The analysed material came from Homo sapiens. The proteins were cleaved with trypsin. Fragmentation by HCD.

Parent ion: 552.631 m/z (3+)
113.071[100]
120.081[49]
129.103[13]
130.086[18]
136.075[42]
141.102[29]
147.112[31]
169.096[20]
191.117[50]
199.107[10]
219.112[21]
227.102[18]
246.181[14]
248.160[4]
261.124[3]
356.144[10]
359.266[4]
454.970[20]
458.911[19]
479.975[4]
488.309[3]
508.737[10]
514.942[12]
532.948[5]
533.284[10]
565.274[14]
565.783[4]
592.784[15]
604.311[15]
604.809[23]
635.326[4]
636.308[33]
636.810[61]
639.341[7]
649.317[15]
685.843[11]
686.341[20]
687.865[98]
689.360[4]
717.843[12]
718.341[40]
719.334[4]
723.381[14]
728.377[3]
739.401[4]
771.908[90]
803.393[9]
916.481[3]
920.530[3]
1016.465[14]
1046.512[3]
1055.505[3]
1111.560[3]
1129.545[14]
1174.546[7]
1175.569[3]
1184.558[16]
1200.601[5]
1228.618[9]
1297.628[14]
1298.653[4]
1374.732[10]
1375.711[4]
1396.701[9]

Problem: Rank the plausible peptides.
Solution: {"[+42.0106]-APAPELDRFEELVK": "90%"}

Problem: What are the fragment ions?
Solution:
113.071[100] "unknown"
120.081[49] "Imm-F"
129.103[13] "y1-H2O"
130.086[18] "y1-NH3"
136.075[42] "unknown"
141.102[29] "unknown"
147.112[31] "y1"
169.096[20] "unknown"
191.117[50] "unknown"
199.107[10] "unknown"
219.112[21] "unknown"
227.102[18] "unknown"
246.181[14] "y2"
248.160[4] "unknown"
261.124[3] "unknown"
356.144[10] "unknown"
359.266[4] "y3"
454.970[20] "unknown"
458.911[19] "y11+++"
479.975[4] "unknown"
488.309[3] "y4"
508.737[10] "unknown"
514.942[12] "y13+++"
532.948[5] "unknown"
533.284[10] "unknown"
565.274[14] "unknown"
565.783[4] "unknown"
592.784[15] "unknown"
604.311[15] "unknown"
604.809[23] "unknown"
635.326[4] "unknown"
636.308[33] "unknown"
636.810[61] "unknown"
639.341[7] "y10++"
649.317[15] "b11++"
685.843[11] "unknown"
686.341[20] "unknown"
687.865[98] "y11++"
689.360[4] "unknown"
717.843[12] "unknown"
718.341[40] "b7-H2O"
719.334[4] "unknown"
723.381[14] "y12++"
728.377[3] "unknown"
739.401[4] "unknown"
771.908[90] "y13++"
803.393[9] "unknown"
916.481[3] "unknown"
920.530[3] "y7"
1016.465[14] "unknown"
1046.512[3] "unknown"
1055.505[3] "unknown"
1111.560[3] "unknown"
1129.545[14] "unknown"
1174.546[7] "unknown"
1175.569[3] "unknown"
1184.558[16] "unknown"
1200.601[5] "unknown"
1228.618[9] "unknown"
1297.628[14] "b11"
1298.653[4] "unknown"
1374.732[10] "y11"
1375.711[4] "unknown"
1396.701[9] "unknown"